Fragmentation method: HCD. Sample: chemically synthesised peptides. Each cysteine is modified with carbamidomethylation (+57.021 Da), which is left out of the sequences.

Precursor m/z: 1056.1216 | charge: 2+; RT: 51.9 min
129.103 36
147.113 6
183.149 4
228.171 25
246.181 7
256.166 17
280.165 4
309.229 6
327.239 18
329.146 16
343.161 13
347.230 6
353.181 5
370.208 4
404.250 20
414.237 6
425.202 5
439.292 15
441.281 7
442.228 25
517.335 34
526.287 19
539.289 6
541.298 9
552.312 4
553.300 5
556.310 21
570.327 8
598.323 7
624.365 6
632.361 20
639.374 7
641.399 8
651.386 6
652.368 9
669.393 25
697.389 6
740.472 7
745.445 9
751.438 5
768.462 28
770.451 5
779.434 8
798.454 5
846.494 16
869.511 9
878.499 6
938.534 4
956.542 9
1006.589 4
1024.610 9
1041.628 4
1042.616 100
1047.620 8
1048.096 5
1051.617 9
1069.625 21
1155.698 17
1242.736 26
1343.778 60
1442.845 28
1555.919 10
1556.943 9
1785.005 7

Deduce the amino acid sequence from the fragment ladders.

Precursor m/z 1056.1216 at 2+ works out to 2110.229 Da neutral mass.

The y ladder begins at 19.018 (water plus a proton) and is read from the C-terminus:
y1 147.113: +128.095 = K
y2 246.181: +99.068 = V
y3 347.230: +101.049 = T
y4 404.250: +57.020 = G
y5 517.335: +113.085 = L/I
y6 632.361: +115.026 = D
y7 745.445: +113.084 = L/I
y8 846.494: +101.049 = T
y10 1042.616: +196.122 = possibly P + V (order not shown)
y11 1155.698: +113.082 = L/I
y12 1242.736: +87.038 = S
y13 1343.778: +101.042 = T
y14 1442.845: +99.067 = V
y15 1555.919: +113.074 = L/I
y17 1785.005: +229.086 = possibly D + N (order not shown)
From the last y ion up to MH+: 326.23 = an unread stretch

b ladder, read from the N-terminal end, beginning with a proton (1.007):
b2 228.171: +227.164 = possibly K + V (order not shown)
b3 327.239: +99.068 = V
b4 441.281: +114.042 = N
b5 556.310: +115.029 = D
b6 669.393: +113.083 = L/I
b7 768.462: +99.069 = V
b8 869.511: +101.049 = T
b9 956.542: +87.031 = S
b10 1069.625: +113.083 = L/I

Sequence with mass gaps: [227.164 Da]VNDLVTSL[196.122 Da]TLDLGTVK. Leu and Ile weigh the same, so both are written L.

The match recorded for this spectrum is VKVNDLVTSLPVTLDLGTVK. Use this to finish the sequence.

227.164 Da is VK, whose residues add up to 227.163.
196.122 Da is PV, whose residues add up to 196.121.
Total: 2110.225 Da calculated, 2110.229 Da from the precursor.

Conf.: 99%
Identified fragments:
y1 147.113
y2 246.181
y3 347.230
y4 404.250
y5 517.335
y6 632.361
y7 745.445
y8 846.494
y10 1042.616
y11 1155.698
y12 1242.736
y13 1343.778
y14 1442.845
y15 1555.919
y17 1785.005
y19^2 1006.589
b2 228.171
b3 327.239
b4 441.281
b5 556.310
b6 669.393
b7 768.462
b8 869.511
b9 956.542
b10 1069.625
y1-18 129.103
y10-18 1024.610
b3-18 309.229
b6-18 651.386
b6-17 652.368
b7-17 751.438
b9-18 938.534
b10-18 1051.617
a6 641.399
a7 740.472
a10 1041.628
int VND 329.146
int NDL 343.161
int VNDL 442.228
int PVTLD 526.287
int PVTLDL 639.374